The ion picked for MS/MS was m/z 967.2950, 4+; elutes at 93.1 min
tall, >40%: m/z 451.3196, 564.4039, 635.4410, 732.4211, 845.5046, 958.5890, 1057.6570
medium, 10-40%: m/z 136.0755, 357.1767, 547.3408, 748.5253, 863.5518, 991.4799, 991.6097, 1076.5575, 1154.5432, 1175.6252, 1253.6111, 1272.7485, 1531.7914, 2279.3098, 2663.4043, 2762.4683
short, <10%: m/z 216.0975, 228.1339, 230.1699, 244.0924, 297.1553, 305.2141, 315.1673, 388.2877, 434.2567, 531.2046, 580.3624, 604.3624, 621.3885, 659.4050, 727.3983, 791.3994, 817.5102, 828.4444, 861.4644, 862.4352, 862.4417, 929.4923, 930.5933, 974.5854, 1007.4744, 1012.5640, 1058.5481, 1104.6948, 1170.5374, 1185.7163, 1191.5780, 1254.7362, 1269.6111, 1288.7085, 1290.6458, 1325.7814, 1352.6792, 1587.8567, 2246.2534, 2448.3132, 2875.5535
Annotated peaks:
m/z 845.50: b5+
m/z 958.59: b6+
m/z 451.32: y1+
m/z 635.44: y3+
m/z 732.42: b4+
m/z 564.40: y2+
m/z 1057.66: b7+
m/z 863.55: y5+
m/z 748.53: y4+
m/z 2279.31: y15+
m/z 991.61: y6+
m/z 2762.47: b20+
m/z 1272.75: b9+
m/z 357.18: int(IQD)
m/z 2663.40: b19+
m/z 547.34: b2+
m/z 2246.25: b15+
m/z 1185.72: b8+
m/z 434.26: b1+
m/z 604.36: b3+
m/z 1104.69: y7+
m/z 1254.74: b9-H2O+
m/z 1587.86: b12+
m/z 305.21: tag ion
m/z 244.09: int(QD)
m/z 659.41: int(PEK[TMTpro])
m/z 228.13: int(VQ)
m/z 1288.71: y18-H2O++
m/z 1325.78: b10-H2O+
m/z 2448.31: b17+
m/z 315.17: int(VQS)
m/z 216.10: int(QS)
m/z 297.16: int(VQS-H2O)
m/z 2875.55: b21+
m/z 930.59: a6+
m/z 861.46: int(PEK[TMTpro]SD)
m/z 817.51: a5+
m/z 974.59: y6-NH3+
Match: [TMTpro]-EIGQLIVQSAEDPEK[TMTpro]SDSQVIQDIALK[TMTpro] (very strong)
Modifications: a TMTpro tag on the N-terminus, a TMTpro tag on K15 and a TMTpro tag on K27; Formula: C151[13C]21H288N36[15N]6O56; Calculated mass: 3865.1506 Da; Matched intensity: 76%; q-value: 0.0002; Precursor neutral mass: 3865.151 Da; Order not fixed by the main ion series: A10-D12, P13-K15, S16-D17, S18-Q19

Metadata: Species of origin: Rattus norvegicus. The sample: material: hippocampus; time: aged (70 weeks old at start); tmt mix: ethanol gavage and water gavage rats; fraction: 24. Digest: trypsin. Mass spectrometer: Q Exactive HF.